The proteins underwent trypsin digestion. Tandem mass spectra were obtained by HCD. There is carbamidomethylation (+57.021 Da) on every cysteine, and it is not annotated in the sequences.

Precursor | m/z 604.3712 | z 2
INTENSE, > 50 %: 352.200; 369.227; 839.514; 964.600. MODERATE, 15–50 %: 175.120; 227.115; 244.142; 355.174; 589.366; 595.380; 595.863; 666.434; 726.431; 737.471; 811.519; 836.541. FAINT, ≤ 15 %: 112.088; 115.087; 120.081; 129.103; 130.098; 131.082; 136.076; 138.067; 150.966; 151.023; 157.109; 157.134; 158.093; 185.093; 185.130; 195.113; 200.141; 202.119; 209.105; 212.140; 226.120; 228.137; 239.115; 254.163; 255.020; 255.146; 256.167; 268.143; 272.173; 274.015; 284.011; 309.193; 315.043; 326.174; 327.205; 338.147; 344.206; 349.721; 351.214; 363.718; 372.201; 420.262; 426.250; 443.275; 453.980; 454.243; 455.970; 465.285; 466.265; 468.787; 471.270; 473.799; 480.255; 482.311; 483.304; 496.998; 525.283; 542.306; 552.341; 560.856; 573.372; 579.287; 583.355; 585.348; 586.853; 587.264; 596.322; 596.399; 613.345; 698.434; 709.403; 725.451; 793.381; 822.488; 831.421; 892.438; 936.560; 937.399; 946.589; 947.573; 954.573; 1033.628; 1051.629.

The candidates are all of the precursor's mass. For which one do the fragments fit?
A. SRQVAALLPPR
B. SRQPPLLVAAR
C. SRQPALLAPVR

A
Ion matches (b and y): 21 for A, 7 for B and 7 for C.

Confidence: near certain, 99%
Peaks accounted for:
* 112.09 = immonium R-NH3
* 157.11 = y1-H2O+
* 157.13 = internal-AL-CO
* 158.09 = y1-NH3+
* 175.12 = y1+
* 185.13 = internal-AL
* 195.11 = internal-PP
* 200.14 = internal-QV-CO
* 227.12 = b2-NH3+
* 228.14 = internal-QV
* 244.14 = b2+
* 254.16 = y2-H2O+
* 255.15 = y2-NH3+
* 256.17 = internal-AAL
* 272.17 = y2+
* 344.21 = a3+
* 351.21 = y3-H2O+
* 352.20 = y3-NH3+
* 355.17 = b3-NH3+
* 363.72 = b7++
* 369.23 = y3+
* 372.20 = b3+
* 420.26 = b8++
* 443.28 = a4+
* 454.24 = b4-NH3+
* 465.29 = y4-NH3+
* 468.79 = b9++
* 471.27 = b4+
* 482.31 = y4+
* 525.28 = b5-NH3+
* 542.31 = b5+
* 552.34 = y10-NH3++
* 560.86 = y10++
* 585.35 = a6+
* 596.32 = b6-NH3+
* 613.35 = b6+
* 666.43 = y6+
* 698.43 = a7+
* 709.40 = b7-NH3+
* 726.43 = b7+
* 737.47 = y7+
* 811.52 = a8+
* 822.49 = b8-NH3+
* 836.54 = y8+
* 839.51 = b8+
* 936.56 = b9+
* 947.57 = y9-NH3+
* 964.60 = y9+
* 1033.63 = b10+